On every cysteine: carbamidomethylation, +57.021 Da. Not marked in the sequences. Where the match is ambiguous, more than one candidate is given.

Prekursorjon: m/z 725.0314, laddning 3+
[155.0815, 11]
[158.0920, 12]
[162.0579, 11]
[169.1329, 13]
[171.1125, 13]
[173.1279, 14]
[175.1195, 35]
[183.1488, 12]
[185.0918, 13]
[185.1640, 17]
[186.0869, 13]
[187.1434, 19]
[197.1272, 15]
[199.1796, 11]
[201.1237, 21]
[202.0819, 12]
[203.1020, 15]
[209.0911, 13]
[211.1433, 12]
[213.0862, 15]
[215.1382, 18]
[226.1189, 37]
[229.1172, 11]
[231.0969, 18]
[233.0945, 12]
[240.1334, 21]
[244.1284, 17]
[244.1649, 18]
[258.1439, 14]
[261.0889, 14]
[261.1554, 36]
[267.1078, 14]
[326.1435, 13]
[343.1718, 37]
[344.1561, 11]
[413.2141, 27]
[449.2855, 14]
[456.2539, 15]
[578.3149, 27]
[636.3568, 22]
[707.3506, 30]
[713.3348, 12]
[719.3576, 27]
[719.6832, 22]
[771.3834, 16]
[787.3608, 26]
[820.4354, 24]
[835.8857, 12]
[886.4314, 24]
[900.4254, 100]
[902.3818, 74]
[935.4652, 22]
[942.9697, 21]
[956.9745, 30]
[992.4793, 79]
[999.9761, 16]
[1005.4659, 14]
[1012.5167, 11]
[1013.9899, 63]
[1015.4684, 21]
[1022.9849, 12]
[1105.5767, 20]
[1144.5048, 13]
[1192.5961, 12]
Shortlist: {"RADISEDDLEQLREELNK": "firm"}
Modifications: none; Chemical formula: C89H149N27O36; Calculated mass: 2172.0659 Da; Bond coverage: 10 of 17; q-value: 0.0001; Species: Caenorhabditis elegans; Stretches of unproven order: R1-D3, S5-D7, Q11-R13
Peak annotations:
- y2, 261.1554
- y10(2+), 636.3568
- b3, 343.1718
- b4, 456.2539
- b7, 787.3608
- b8, 902.3818
- b9, 1015.4684
- b10, 1144.5048
- b13(2+), 771.3834
- b15(2+), 900.4254
- b16(2+), 956.9745
- b17(2+), 1013.9899
- y2-17, 244.1284
- y17-18(2+), 999.9761
- b3-17, 326.1435
- b17-17(2+), 1005.4659
- prec-17(3+), 719.3576

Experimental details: The study covers Caenorhabditis elegans and Homo sapiens. The digestion used trypsin. Acquisition details: instrument Q Exactive HF, fragmentation HCD.